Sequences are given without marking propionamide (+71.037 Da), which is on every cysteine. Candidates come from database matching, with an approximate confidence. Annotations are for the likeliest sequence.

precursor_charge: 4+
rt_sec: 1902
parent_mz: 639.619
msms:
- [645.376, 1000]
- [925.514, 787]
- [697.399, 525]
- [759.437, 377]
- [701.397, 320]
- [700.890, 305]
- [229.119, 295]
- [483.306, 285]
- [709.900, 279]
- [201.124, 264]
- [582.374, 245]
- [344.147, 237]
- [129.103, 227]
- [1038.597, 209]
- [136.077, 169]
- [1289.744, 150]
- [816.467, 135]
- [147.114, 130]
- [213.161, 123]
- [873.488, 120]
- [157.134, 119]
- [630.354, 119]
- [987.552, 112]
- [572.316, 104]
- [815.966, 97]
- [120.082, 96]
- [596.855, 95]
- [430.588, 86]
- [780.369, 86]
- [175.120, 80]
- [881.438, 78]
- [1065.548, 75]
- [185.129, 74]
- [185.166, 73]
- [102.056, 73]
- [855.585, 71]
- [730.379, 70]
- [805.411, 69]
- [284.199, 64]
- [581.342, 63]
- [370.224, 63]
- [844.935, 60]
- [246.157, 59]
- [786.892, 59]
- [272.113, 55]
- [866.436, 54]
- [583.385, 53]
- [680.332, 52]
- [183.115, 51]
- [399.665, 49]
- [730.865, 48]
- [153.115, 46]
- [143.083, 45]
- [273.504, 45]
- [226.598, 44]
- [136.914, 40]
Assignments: y10 2+ (645.376), b8 (925.514), b6 (697.399), y12 2+ (759.437), y11-H2O 2+ isotope (701.397), y11-H2O 2+ (700.890), int DL (229.119), b4 (483.306), y11 2+ (709.900), int DL-CO (201.124), b5 (582.374), int DLD (344.147), y1-H2O (129.103), b9 (1038.597), imm(Y) (136.077), y10 (1289.744), y13 2+ isotope (816.467), y1 (147.114), int LV (213.161), y14 2+ (873.488), y16 2+ (987.552), y13 2+ (815.966), y9 2+ (596.855), y10 3+ (430.588), int LV-CO (185.166), imm(E) (102.056), y7 (855.585), int PCYTLR (805.411), b3 (370.224)
Likeliest peptide: RVNLVDLDIVEPCYTLRPIKK
Match probability: 0.99
PTMs: only the fixed ones | Molecular formula: C115H195N31O32S | Matched intensity: 79% | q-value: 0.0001 | Measured neutral mass: 2554.447 Da

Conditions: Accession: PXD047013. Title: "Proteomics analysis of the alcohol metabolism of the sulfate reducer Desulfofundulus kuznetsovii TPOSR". Species: Desulfofundulus sp. TPOSR. Sample details: strain: TPOSR (DSM 110707); genome: GCF_011393055.1; material: cells; treatment: lactate (20 mM) as electron donor; time: mid-exponential phase. Enzyme: trypsin. Tandem mass spectra were obtained on Orbitrap Exploris 480 by means of HCD fragmentation.